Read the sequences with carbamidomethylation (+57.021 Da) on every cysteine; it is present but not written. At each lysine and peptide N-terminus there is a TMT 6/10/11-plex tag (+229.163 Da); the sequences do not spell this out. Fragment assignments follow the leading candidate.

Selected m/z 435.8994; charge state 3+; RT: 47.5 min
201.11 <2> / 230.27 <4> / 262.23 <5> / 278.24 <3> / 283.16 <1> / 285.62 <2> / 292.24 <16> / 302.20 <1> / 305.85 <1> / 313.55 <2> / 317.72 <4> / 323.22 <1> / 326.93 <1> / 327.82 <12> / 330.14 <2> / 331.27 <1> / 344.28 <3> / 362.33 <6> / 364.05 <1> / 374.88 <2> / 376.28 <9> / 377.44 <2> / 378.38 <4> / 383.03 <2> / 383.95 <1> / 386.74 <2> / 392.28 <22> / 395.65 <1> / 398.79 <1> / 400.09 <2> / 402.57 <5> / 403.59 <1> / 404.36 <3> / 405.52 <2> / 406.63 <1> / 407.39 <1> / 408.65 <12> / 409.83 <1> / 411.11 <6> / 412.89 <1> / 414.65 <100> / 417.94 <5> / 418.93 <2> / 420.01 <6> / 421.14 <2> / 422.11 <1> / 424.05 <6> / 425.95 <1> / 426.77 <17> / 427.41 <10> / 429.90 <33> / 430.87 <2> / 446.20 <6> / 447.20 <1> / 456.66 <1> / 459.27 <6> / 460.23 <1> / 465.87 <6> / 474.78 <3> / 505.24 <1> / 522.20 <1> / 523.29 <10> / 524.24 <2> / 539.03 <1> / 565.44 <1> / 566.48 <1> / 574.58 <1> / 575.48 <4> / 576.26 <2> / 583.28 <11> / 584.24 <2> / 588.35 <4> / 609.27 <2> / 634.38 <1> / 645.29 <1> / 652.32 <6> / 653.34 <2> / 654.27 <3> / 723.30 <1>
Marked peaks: y1 at 376.28, y2 at 523.29, y3 at 652.32, y4++ at 362.33, b2 at 446.20, b3 at 583.28, b3++ at 292.24, b4 at 654.27, b4++ at 327.82, b5++ at 392.28, b6++ at 465.87, p-H2O+++ at 429.90, y1 M+1 at 377.44, b2 M+1 at 447.20, y2 M+1 at 524.24, b3 M+1 at 584.24, y3 M+1 at 653.34
What it could be:
1. TDHAEM(+15.99)K (99%)
Modifications: oxidation on M6 | Calculated mass: 1304.6800 Da | Mass error: -2.8 ppm | Matched intensity: 36% | Bonds covered: 5 of 6 | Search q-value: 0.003 | Protein match: Solute carrier organic anion transporter family member 1A4 (Slco1a4, O35913) | Residues: 636-642 | Organism: Rattus norvegicus

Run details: Sample origin: Rattus norvegicus. The sample: strain: Han Wistar (RjHan:WI); time: 12 weeks on diet; diet: CDAA and CSAA animals mixed in one TMT plex. Digestion protease: trypsin. Fragmentation: CID; instrument: Orbitrap Fusion Lumos. Fragments were measured at unit resolution, so match them within 0.5 m/z.